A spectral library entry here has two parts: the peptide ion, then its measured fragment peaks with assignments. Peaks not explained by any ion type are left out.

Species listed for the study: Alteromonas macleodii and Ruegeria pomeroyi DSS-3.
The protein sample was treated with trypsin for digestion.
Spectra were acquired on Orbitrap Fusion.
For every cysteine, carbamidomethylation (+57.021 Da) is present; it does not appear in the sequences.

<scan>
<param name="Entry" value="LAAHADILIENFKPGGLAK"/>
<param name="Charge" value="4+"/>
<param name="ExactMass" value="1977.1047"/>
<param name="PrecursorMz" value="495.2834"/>
<mz>155.081 157.133 171.112 185.128 199.180 200.139 201.123 209.103 212.102 215.138 216.098 218.150 227.175 228.133 229.118 243.133 244.093 325.188 357.175 396.223 466.271 530.793 542.329 579.286 587.335 664.379 670.420 692.369 805.454 817.500</mz>
<intensity>0.09 0.30 0.10 0.07 0.32 0.34 0.48 0.25 0.10 0.20 0.07 0.22 0.10 0.10 0.09 0.18 0.07 0.11 0.07 0.10 0.07 0.08 1.00 0.65 0.09 0.10 0.09 0.55 0.22 0.07</intensity>
<label>"internal PG" "a2" "internal GL" "b2" "internal IL-CO" "y2-H2O" "y2-NH3" "internal AH" "internal PGG" "internal IE-CO" "internal EN-CO" "y2" "internal IL" "internal GGL" "internal DI" "internal IE" "internal EN" "internal PGGL" "internal IEN" "internal PGGLA" "y9 2+" "y10 2+" "y6" "b6" "y11 2+" "a7" "y7" "b7" "b8" "y8"</label>
</scan>
Reliability: confident, 99%

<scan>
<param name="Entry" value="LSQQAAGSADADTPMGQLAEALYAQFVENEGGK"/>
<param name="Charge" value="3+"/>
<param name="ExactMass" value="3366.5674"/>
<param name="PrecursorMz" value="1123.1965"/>
<mz>185.128 186.087 200.103 201.086 204.134 229.100 257.125 261.155 272.124 286.122 314.170 344.156 363.166 372.187 385.207 390.198 414.180 457.241 486.230 487.216 504.241 511.251 527.265 528.276 581.309 582.292 598.298 599.315 615.269 633.282 725.357 732.350 743.366 796.389 814.399 879.419 929.429 982.452 989.462 990.450 1007.478 1078.516 1115.496 1198.540 1216.542 1241.579 1354.664 1425.705 1537.723 1554.744 1625.783 1629.717</mz>
<intensity>0.14 0.10 0.16 0.14 0.13 0.15 0.14 0.44 0.12 0.12 0.11 0.11 0.09 0.11 0.10 0.26 0.54 0.21 0.11 0.14 0.58 0.13 0.16 0.32 0.14 0.11 0.11 0.37 0.14 0.65 0.10 0.50 0.14 0.12 0.17 0.66 0.18 0.10 0.10 0.26 0.41 0.92 0.16 0.25 0.47 1.00 0.40 0.33 0.12 0.28 0.31 0.10</intensity>
<label>"internal LA" "internal GQ" "internal QA" "internal AE" "y2" "internal PM" "internal QQ" "y3" "internal AEA" "internal PMG" "internal LAE" "internal SQQ" "internal YAQ" "y4-H2O" "internal LAEA" "y4" "internal PMGQ" "b4" "y5-H2O" "y5-NH3" "y5" "b5-NH3" "internal PMGQL" "b5" "b6-H2O" "b6-NH3" "internal PMGQLA" "b6" "y6-H2O" "y6" "b8-H2O" "y7" "b8" "b9-H2O" "b9" "y8" "b10" "b11-H2O" "y9-H2O" "y9-NH3" "y9" "y10" "b12" "b13-H2O" "b13" "y11" "y12" "y13" "y14-NH3" "y14" "y15" "b17"</label>
</scan>
Reliability: confident, 99%

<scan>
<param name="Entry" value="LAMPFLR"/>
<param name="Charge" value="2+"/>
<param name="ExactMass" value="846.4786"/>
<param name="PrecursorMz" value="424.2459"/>
<mz>157.133 158.092 175.119 185.128 217.133 245.128 266.665 271.175 288.202 358.211 376.168 418.244 435.271 515.301 532.324 646.337 663.363 734.400</mz>
<intensity>0.34 0.06 0.35 0.35 0.07 0.11 0.18 0.05 0.05 0.05 0.02 0.02 0.10 0.08 1.00 0.02 0.31 0.27</intensity>
<label>"a2" "y1-NH3" "y1" "b2" "internal PF-CO" "internal PF" "y4 2+" "y2-NH3" "y2" "internal PFL" "internal MPF" "y3-NH3" "y3" "y4-NH3" "y4" "y5-NH3" "y5" "y6"</label>
</scan>
Reliability: confident, 99%

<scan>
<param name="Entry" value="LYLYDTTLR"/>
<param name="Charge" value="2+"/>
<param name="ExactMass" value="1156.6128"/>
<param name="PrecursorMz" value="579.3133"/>
<mz>158.091 175.119 187.144 215.138 249.159 251.102 271.176 277.154 279.098 288.202 372.225 380.146 389.250 390.239 392.184 490.298 587.316 588.299 605.324 768.386 863.457 881.471 1044.533</mz>
<intensity>0.04 0.19 0.03 0.04 1.00 0.01 0.05 0.47 0.01 0.05 0.03 0.01 0.04 0.04 0.02 0.34 0.01 0.01 0.26 0.54 0.03 0.74 0.14</intensity>
<label>"y1-NH3" "y1" "internal TL-CO" "internal TL" "a2" "internal YD-CO" "y2-NH3" "b2" "internal YD" "y2" "b3-H2O" "internal YDT" "y3" "b3" "internal LYD" "y4" "y5-H2O" "y5-NH3" "y5" "y6" "y7-H2O" "y7" "y8"</label>
</scan>
Reliability: confident, 99%

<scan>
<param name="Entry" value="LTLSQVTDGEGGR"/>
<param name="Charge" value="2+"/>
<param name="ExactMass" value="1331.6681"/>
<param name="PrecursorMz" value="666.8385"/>
<mz>175.119 187.144 197.128 215.139 244.092 289.162 310.212 311.171 329.181 475.225 590.250 691.297 790.367 901.402 918.426 988.433 1005.457 1118.542</mz>
<intensity>0.34 0.44 0.39 0.49 0.18 0.28 0.31 0.12 0.12 0.84 0.23 1.00 0.82 0.18 0.31 0.09 0.92 0.35</intensity>
<label>"y1" "a2" "b2-H2O" "b2" "internal GEG" "y3" "b3-H2O" "internal LSQ-H2O" "internal LSQ" "y5" "y6" "y7" "y8" "y9-NH3" "y9" "y10-NH3" "y10" "y11"</label>
</scan>
Reliability: confident, 99%